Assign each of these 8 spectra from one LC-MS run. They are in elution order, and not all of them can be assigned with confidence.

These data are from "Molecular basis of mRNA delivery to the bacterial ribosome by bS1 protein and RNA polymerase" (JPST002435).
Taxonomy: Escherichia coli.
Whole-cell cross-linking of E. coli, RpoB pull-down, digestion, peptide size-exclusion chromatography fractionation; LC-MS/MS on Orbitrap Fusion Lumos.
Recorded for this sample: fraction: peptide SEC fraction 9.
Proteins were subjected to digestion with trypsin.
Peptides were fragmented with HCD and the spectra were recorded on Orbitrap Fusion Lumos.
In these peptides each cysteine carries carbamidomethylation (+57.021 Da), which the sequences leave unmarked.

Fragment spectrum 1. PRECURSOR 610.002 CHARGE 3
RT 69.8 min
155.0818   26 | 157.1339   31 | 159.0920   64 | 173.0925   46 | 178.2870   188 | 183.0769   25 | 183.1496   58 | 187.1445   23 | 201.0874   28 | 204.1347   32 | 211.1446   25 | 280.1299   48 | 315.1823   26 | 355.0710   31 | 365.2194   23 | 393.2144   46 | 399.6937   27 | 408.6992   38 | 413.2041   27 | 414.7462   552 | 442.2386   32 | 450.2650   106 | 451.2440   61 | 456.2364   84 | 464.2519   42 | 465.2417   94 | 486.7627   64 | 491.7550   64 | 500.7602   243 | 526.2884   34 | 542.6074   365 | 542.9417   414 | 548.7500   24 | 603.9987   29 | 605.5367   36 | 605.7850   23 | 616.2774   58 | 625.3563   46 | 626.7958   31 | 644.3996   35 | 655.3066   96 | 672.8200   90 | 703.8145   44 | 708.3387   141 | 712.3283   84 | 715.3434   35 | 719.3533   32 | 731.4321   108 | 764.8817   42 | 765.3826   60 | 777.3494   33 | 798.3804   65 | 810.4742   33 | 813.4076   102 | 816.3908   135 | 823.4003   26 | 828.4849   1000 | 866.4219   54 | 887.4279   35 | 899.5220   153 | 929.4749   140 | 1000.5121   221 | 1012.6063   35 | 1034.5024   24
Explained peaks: 204.1347 -> y2 +GK, 644.3996 -> y6, 731.4321 -> y7 +S, 828.4849 -> y8 +P, 414.7462 -> y8++, 899.5220 -> y9 +A, 450.2650 -> y9++, 1012.6063 -> y10 +L, 315.1823 -> b2 +WK, 715.3434 -> b6, 816.3908 -> b7 +T, 408.6992 -> b7++, 929.4749 -> b8 +L, 465.2417 -> b8++, 1000.5121 -> b9 +A, 500.7602 -> b9++, 810.4742 -> y8-H2O, 798.3804 -> b7-H2O, 399.6937 -> b7-H2O++, 456.2364 -> b8-H2O++, 491.7550 -> b9-H2O++, 603.9987 -> precursor-H2O+++, 155.0818 -> int. AT-H2O, 173.0925 -> int. AT, 183.0769 -> int. E[Methyl]G-H2O, 201.0874 -> int. E[Methyl]G, 413.2041 -> int. PSLD, 526.2884 -> int. PSLDL, 625.3563 -> int. PSLDLV, 159.0920 -> immonium W
Matches:
1. WKE[Methyl]GEATLAPSLDLVGK | toss-up, 45%
2. WKEGE[Methyl]ATLAPSLDLVGK | toss-up, 40%
The peaks do not settle the modification site.

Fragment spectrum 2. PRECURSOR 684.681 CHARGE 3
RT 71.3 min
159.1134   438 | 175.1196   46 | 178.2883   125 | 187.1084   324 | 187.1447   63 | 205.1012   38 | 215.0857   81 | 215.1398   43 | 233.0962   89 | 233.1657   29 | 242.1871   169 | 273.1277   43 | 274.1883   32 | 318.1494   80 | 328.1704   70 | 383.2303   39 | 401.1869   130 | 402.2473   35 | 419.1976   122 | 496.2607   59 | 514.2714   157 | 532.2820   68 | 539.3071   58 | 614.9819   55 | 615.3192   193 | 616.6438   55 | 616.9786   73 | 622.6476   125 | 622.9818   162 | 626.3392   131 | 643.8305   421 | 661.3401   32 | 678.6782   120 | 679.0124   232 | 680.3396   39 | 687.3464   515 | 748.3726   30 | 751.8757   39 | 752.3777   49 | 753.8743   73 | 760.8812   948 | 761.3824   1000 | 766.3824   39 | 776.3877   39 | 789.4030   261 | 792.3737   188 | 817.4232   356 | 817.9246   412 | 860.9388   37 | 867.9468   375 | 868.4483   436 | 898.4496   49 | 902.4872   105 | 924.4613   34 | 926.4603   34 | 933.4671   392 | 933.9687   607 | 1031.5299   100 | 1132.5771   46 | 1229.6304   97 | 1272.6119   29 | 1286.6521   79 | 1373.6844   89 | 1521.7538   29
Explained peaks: none made
Matches: unidentified

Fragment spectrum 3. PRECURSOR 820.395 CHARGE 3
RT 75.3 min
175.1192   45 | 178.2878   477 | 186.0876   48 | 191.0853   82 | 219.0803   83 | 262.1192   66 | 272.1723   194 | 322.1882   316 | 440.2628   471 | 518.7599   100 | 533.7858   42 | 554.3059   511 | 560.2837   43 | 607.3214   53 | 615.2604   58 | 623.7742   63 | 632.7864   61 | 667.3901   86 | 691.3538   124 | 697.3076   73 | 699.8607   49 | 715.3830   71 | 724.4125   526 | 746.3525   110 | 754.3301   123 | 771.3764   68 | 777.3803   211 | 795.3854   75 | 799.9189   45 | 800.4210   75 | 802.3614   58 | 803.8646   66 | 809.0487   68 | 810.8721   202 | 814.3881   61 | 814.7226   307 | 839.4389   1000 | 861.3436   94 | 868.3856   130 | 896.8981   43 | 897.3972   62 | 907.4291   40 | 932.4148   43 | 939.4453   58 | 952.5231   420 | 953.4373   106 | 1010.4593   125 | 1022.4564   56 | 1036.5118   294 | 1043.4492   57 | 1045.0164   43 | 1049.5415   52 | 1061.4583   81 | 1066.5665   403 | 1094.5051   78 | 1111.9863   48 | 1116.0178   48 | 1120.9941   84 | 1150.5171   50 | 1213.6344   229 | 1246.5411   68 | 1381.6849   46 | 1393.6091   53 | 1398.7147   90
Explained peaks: 175.1192 -> y1 +R, 691.3538 -> y5, 907.4291 -> y7 +TD, 1022.4564 -> y8 +D, 1150.5171 -> y9 +Q
Matches:
1. TRFPVAMIDEFQDTDPQQYR selected as M+2 | likely, 80%

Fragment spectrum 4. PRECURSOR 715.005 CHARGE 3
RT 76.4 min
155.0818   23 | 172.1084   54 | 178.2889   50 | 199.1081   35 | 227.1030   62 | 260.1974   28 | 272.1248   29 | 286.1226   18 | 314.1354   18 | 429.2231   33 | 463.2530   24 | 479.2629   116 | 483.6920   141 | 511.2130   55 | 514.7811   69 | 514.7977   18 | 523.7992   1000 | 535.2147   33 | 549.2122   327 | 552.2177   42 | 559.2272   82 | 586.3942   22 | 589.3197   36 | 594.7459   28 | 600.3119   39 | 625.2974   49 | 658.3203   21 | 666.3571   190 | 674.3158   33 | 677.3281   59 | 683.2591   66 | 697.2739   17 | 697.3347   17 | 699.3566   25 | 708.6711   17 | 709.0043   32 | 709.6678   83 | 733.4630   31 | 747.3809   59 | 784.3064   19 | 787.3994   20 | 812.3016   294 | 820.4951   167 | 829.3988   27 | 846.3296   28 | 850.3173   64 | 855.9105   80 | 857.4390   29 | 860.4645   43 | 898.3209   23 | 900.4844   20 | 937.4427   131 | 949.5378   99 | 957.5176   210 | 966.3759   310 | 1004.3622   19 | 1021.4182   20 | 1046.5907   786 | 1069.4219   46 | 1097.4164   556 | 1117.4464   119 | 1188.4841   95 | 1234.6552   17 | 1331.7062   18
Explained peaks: 260.1974 -> y2 +LK, 586.3942 -> y5 +NVL, 733.4630 -> y6 +F, 820.4951 -> y7 +S, 949.5378 -> y8 +E, 1046.5907 -> y9 +P, 523.7992 -> y9++, 589.3197 -> y10++ +M, 1234.6552 -> y11 +G, 1331.7062 -> y12 +P, 666.3571 -> y12++, 552.2177 -> b5, 683.2591 -> b6 +M, 812.3016 -> b7 +E, 966.3759 -> b9 +PG, 483.6920 -> b9++, 1097.4164 -> b10 +M, 549.2122 -> b10++, 514.7977 -> y9-H2O++, 787.3994 -> y14-H2O++, 784.3064 -> a7, 1069.4219 -> a10, 709.0043 -> precursor-H2O+++, 155.0818 -> int. PG, 199.1081 -> int. EP-CO, 227.1030 -> int. EP, 286.1226 -> int. PGM, 314.1354 -> int. PES, 511.2130 -> int. NHQM, 674.3158 -> int. PESFNV
Matches:
1. DGNHQMEPGMPESFNVLLK | near certain, 99%

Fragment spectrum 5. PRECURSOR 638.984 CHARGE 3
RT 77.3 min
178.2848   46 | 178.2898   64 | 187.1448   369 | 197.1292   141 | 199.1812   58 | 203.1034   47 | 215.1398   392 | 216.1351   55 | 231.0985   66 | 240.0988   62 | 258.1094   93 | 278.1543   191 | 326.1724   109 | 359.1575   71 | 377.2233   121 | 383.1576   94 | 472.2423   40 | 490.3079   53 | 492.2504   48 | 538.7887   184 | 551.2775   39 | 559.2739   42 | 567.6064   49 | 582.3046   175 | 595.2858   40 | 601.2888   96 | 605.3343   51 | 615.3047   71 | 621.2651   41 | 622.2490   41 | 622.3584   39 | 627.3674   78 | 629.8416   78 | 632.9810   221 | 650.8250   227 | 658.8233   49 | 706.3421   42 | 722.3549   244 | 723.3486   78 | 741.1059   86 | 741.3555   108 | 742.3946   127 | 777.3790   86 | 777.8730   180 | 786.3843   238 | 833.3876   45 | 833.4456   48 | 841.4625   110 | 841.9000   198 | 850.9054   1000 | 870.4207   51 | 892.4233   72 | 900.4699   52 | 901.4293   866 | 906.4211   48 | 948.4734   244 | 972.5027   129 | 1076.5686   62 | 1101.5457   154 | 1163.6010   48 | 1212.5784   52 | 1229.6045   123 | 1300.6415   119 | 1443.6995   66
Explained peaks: 278.1543 -> y2 +MK, 377.2233 -> y3 +V, 490.3079 -> y4 +L, 627.3674 -> y5 +H, 742.3946 -> y6 +D, 841.4625 -> y7 +V, 972.5027 -> y8 +M, 1101.5457 -> y9 +E, 551.2775 -> y9++, 1229.6045 -> y10 +Q, 1300.6415 -> y11 +A, 650.8250 -> y11++, 1443.6995 -> y12 +E[Methyl], 722.3549 -> y12++, 786.3843 -> y13++ +Q, 850.9054 -> y14++ +E, 567.6064 -> y14+++, 901.4293 -> y15++ +T, 601.2888 -> y15+++, 215.1398 -> b2 +IT, 472.2423 -> b4 +EQ, 615.3047 -> b5 +E[Methyl], 1212.5784 -> y10-NH3, 777.3790 -> y13-H2O++, 777.8730 -> y13-NH3++, 841.9000 -> y14-H2O++, 892.4233 -> y15-H2O++, 197.1292 -> b2-H2O, 326.1724 -> b3-H2O, 187.1448 -> a2, 632.9810 -> precursor-H2O+++, 203.1034 -> int. TE-CO, 231.0985 -> int. TE, 240.0988 -> int. EQ-H2O, 258.1094 -> int. EQ, 359.1575 -> int. TEQ
Matches:
1. ITEQE[Methyl]AQEMVDHLVMK | very likely, 90%

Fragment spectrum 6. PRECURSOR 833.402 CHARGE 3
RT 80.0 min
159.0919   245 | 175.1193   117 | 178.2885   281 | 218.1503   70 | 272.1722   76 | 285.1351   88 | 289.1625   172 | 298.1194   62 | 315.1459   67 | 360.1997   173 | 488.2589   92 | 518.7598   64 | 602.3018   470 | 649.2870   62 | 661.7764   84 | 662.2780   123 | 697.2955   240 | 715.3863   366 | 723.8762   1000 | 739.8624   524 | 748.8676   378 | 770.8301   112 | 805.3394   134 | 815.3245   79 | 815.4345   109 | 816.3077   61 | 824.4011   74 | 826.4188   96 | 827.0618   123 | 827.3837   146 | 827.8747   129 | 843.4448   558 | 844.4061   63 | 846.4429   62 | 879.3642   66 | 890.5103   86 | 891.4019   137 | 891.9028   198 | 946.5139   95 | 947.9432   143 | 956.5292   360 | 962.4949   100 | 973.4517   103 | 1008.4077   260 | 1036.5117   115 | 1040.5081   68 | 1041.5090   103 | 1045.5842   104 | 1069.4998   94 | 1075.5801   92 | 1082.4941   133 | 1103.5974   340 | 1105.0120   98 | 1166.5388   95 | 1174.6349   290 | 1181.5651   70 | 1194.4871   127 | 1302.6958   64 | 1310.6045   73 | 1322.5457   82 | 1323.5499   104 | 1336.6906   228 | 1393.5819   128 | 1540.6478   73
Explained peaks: 175.1193 -> y1 +R, 289.1625 -> y2 +N, 360.1997 -> y3 +A, 488.2589 -> y4 +Q, 602.3018 -> y5 +N, 715.3863 -> y6 +L, 843.4448 -> y7 +Q, 956.5292 -> y8 +L, 1103.5974 -> y9 +F, 1174.6349 -> y10 +A, 1302.6958 -> y11 +Q, 285.1351 -> b2 +FH, 879.3642 -> b8, 1008.4077 -> b9 +E, 1194.4871 -> b10 +W, 1322.5457 -> b11 +Q, 661.7764 -> b11++, 1393.5819 -> b12 +A, 697.2955 -> b12++, 1540.6478 -> b13 +F, 770.8301 -> b13++, 891.4019 -> b15++ +LQ, 947.9432 -> b16++ +L, 826.4188 -> y7-NH3, 1166.5388 -> y20-NH3++, 827.0618 -> precursor-NH3+++, 315.1459 -> int. WQ, 159.0919 -> immonium W, 662.2780 -> b11++ iso1, 891.9028 -> b15++ iso1, 1323.5499 -> b11 iso1
Matches:
1. FHATYSGDEWQAFLQLNQANR selected as M+2 | near certain, 99%

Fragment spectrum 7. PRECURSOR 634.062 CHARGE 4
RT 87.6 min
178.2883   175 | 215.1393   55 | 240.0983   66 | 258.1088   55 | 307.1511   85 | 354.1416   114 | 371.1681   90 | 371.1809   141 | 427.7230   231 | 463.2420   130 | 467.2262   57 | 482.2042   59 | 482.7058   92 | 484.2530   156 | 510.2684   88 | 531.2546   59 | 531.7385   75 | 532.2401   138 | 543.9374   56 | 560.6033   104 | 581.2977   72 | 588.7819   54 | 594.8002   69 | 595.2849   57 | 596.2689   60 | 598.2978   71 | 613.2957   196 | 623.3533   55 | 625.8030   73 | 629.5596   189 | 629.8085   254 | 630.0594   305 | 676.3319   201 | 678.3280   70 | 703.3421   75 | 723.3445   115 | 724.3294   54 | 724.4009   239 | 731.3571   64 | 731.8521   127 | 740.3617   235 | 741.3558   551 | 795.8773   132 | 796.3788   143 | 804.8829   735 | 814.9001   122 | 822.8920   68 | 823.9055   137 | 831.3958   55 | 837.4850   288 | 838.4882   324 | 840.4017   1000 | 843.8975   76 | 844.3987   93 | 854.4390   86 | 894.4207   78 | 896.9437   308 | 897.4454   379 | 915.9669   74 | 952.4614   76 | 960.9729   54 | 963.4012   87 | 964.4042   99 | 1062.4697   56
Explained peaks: 703.3421 -> y5, 594.8002 -> y9++, 676.3319 -> y10++ +Y, 740.3617 -> y11++ +Q, 804.8829 -> y12++ +E, 840.4017 -> y13++ +A, 560.6033 -> y13+++, 896.9437 -> y14++ +L, 598.2978 -> y14+++, 960.9729 -> y15++ +Q, 371.1681 -> b3 +QNQ, 484.2530 -> b4 +L, 613.2957 -> b5 +E, 741.3558 -> b6 +Q, 854.4390 -> b7 +L, 796.3788 -> b19+++, 731.3571 -> y11-H2O++, 731.8521 -> y11-NH3++, 795.8773 -> y12-H2O++, 831.3958 -> y13-H2O++, 952.4614 -> y15-NH3++, 354.1416 -> b3-NH3, 467.2262 -> b4-NH3, 595.2849 -> b5-H2O, 596.2689 -> b5-NH3, 723.3445 -> b6-H2O, 724.3294 -> b6-NH3, 629.5596 -> precursor-H2O++++, 629.8085 -> precursor-NH3++++, 240.0983 -> int. EQ-H2O, 258.1088 -> int. EQ, 630.0594 -> precursor-NH3++++ iso1, 897.4454 -> y14++ iso1
Matches:
1. QNQLEQLAEQYDELKHE[Methyl]FEK | toss-up, 45%
2. QNQLEQLAEQYDELKHEFE[Methyl]K | toss-up, 40%
The peaks do not settle the modification site.

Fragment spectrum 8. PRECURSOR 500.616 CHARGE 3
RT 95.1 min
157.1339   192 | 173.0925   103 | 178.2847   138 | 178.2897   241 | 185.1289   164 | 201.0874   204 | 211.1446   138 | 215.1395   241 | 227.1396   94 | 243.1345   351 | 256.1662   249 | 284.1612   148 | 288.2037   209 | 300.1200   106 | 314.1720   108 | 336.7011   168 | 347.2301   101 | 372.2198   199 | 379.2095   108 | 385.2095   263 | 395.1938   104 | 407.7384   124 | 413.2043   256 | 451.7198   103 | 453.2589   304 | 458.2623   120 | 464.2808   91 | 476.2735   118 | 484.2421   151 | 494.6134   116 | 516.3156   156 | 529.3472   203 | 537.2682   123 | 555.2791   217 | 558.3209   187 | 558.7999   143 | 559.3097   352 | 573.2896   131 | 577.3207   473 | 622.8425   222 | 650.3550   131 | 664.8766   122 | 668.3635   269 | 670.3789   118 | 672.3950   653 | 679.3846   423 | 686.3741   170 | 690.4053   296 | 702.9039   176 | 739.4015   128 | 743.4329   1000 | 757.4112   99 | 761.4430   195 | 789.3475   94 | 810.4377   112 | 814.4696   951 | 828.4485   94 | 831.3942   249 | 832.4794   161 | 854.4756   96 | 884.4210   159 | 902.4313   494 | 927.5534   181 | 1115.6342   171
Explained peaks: none made
Matches: unknown